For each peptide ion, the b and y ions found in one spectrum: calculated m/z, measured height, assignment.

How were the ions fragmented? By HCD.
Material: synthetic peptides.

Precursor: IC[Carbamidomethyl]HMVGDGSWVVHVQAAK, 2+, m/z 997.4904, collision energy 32
147.113   9 "y1"
274.122   10 "b2"
289.187   12 "y3"
411.181   100 "b3"
417.246   26 "y4"
516.314   23 "y5"
542.221   41 "b4"
641.290   34 "b5"
653.373   47 "y6"
739.837   12 "b13++"
752.441   25 "y7"
813.338   14 "b7"
851.510   11 "y8"
853.401   8 "b15++"
860.933   42 "y16++"
888.919   13 "b16++"
940.948   8 "y17++"
957.392   7 "b9"
1037.589   11 "y9"
1143.471   7 "b10"
1181.643   21 "y11"
1242.539   9 "b11"
1296.670   10 "y12"
1341.608   15 "b12"
1353.691   52 "y13"
1452.759   49 "y14"
1583.800   19 "y15"
1720.859   7 "y16"

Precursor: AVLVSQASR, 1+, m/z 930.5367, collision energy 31
171.113   17 "b2"
175.119   87 "y1"
262.151   11 "y2"
284.197   100 "b3"
383.265   49 "b4"
461.247   20 "y4"
470.297   26 "b5"
548.279   15 "y5"
598.356   23 "b6"
669.393   37 "b7"

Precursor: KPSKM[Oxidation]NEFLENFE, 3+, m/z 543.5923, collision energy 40
148.060   100 "y1"
226.155   16 "b2"
295.129   26 "y2"
313.187   10 "b3"
351.684   3 "b6++"
416.205   9 "b7++"
441.282   3 "b4"
489.739   26 "b8++"
546.281   15 "b9++"
610.803   5 "b10++"
651.298   1 "y5"
667.824   5 "b11++"
702.360   4 "b6"
831.403   9 "b7"
978.471   8 "b8"
1091.555   2 "b9"
1220.598   2 "b10"
1334.641   1 "b11"

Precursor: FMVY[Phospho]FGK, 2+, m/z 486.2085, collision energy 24
147.113   2 "y1"
279.116   26 "b2"
347.154   2 "y5++"
351.203   8 "y3"
378.185   3 "b3"
412.674   6 "y6++"
594.232   24 "y4"
621.214   2 "b4"
693.301   100 "y5"
824.341   24 "y6"

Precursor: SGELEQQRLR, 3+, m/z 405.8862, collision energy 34
145.061   24 "b2"
175.119   23 "y1"
274.103   8 "b3"
286.685   3 "y4++"
288.203   5 "y2"
350.714   24 "y5++"
415.236   43 "y6++"
471.778   100 "y7++"
536.299   65 "y8++"
564.810   95 "y9++"